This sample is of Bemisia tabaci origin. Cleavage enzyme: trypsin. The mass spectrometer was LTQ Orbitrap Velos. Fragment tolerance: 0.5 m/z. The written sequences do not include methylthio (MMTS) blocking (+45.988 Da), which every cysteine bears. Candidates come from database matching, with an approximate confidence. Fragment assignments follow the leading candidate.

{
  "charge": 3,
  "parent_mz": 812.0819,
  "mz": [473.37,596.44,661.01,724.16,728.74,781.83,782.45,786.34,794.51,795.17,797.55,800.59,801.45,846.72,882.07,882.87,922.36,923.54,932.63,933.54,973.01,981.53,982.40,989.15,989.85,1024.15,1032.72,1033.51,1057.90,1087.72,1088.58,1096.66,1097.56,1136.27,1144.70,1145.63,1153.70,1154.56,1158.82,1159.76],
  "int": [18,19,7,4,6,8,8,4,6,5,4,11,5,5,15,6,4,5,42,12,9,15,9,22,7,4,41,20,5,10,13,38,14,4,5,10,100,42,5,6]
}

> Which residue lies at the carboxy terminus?
It is arginine (R).

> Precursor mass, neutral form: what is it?
First m/z − 1.00728, then × 3: 2433.224 Da.

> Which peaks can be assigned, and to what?
473.37 -> y4, 596.44 -> y10^2+, 661.01 -> y11^2+, 781.83 -> y13^2+, 846.72 -> y14^2+, 882.07 -> y15^2+, 922.36 -> y8, 932.63 -> y16^2+, 981.53 -> b17^2+, 989.15 -> y17^2+, 1032.72 -> y18^2+, 1087.72 -> y19-18^2+, 1096.66 -> y19^2+, 1144.70 -> y20-18^2+, 1153.70 -> y20^2+

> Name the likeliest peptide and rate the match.
KNQSLTAELEEIRGNYDNALR (confident)

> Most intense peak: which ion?
m/z 1153.70 is due to y20^2+, that is, the last 20 residues (NQSLTAELEEIRGNYDNALR), charge 2+.

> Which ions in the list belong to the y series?
y4, y8, y10, y11, y13, y14, y15, y16, y17, y18, y19 and y20.